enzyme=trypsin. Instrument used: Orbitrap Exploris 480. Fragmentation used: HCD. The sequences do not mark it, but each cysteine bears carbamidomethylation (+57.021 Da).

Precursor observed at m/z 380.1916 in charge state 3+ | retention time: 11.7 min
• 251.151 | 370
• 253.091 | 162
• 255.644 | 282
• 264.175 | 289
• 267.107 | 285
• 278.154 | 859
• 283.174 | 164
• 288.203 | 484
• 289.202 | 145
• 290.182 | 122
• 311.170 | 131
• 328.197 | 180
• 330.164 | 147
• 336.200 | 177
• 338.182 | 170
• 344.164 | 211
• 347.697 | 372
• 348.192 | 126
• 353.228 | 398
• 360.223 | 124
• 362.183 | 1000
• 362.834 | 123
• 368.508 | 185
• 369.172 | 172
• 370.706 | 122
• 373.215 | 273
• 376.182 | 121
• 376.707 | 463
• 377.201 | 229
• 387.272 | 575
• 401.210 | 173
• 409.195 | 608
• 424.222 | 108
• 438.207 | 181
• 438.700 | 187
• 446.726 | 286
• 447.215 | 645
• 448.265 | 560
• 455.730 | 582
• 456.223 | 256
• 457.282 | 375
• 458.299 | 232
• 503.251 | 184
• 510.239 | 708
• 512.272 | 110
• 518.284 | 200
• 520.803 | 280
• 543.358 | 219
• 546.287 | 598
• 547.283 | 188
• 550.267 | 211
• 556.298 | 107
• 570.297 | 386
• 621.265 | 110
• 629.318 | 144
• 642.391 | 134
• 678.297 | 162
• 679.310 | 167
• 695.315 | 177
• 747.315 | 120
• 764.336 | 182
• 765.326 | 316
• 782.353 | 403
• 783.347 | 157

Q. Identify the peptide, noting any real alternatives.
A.
1) DLKSGQTMMK: almost certain

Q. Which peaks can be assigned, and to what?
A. y2 at 278.154, y3 at 409.195, y4 at 510.239, y6 at 695.315, y7 at 782.353, y8^2 at 455.730, y9^2 at 512.272, b6 at 629.318, y5-NH3 at 621.265, y6-NH3 at 678.297, y7-H2O at 764.336, y7-NH3 at 765.326, y8-H2O^2 at 446.726, y8-NH3^2 at 447.215

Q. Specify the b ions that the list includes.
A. b6.

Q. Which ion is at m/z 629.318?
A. The signal at m/z 629.318 corresponds to b6, namely the first 6 residues (DLKSGQ), charge 1+.

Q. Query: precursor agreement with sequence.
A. Taking 380.1913 as the calculated m/z, the error equals +0.7 ppm.

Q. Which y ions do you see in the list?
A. y2, y3, y4, y6, y7, y8 and y9.